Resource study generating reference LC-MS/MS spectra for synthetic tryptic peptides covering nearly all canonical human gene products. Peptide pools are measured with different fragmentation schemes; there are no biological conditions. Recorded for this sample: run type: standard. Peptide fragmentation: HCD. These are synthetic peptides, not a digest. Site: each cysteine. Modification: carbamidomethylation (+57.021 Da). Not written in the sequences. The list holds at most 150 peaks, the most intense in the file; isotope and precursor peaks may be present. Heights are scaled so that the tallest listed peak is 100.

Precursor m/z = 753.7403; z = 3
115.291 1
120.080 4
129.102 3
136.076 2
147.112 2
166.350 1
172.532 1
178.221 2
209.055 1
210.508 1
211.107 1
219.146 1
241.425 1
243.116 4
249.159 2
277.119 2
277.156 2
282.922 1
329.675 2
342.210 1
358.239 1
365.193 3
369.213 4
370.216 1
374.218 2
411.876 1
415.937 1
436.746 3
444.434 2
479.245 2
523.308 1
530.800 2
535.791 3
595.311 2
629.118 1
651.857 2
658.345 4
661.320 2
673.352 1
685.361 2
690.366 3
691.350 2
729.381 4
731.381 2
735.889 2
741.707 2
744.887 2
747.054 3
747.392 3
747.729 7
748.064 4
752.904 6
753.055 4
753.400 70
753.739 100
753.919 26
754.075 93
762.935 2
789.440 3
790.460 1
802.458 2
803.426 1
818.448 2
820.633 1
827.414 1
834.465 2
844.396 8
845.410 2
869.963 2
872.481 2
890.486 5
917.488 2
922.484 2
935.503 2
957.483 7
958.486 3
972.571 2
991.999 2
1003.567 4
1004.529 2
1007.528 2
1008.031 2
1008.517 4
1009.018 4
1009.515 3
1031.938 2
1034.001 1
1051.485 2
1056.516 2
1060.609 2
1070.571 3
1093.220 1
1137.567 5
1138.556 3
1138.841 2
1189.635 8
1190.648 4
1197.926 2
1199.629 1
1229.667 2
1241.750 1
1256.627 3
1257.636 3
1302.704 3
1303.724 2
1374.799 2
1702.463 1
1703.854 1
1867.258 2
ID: RLWAYVTIGELLDAHFQAR, probability 99%
Theoretical neutral mass: 2258.1960 Da
Explained intensity: 57%
Bond coverage: 13 of 18
Stretches of unproven order: R1-Y5, A18-R19
What each peak is:
* 120.080 = imm(F)
* 136.076 = imm(Y)
* 329.675 = y5++
* 365.193 = y6++
* 374.218 = y3
* 436.746 = b7-H2O++
* 479.245 = y8++
* 530.800 = b9++
* 535.791 = y9++
* 595.311 = b10++
* 651.857 = b11++
* 658.345 = y5
* 673.352 = b5-NH3
* 685.361 = y12++
* 690.366 = b5
* 729.381 = y6
* 735.889 = y13++
* 747.729 = precursor-H2O+++
* 748.064 = precursor-H2O+++ 13C
* 753.739 = precursor+++
* 754.075 = precursor+++ 13C
* 789.440 = b6
* 844.396 = y7
* 869.963 = b15++
* 872.481 = b7-H2O
* 890.486 = b7
* 957.483 = y8
* 958.486 = y8 13C
* 1003.567 = b8
* 1007.528 = b17++
* 1008.031 = b17++ 13C
* 1060.609 = b9
* 1070.571 = y9
* 1189.635 = b10
* 1199.629 = y10
* 1256.627 = y11
* 1257.636 = y11 13C
* 1302.704 = b11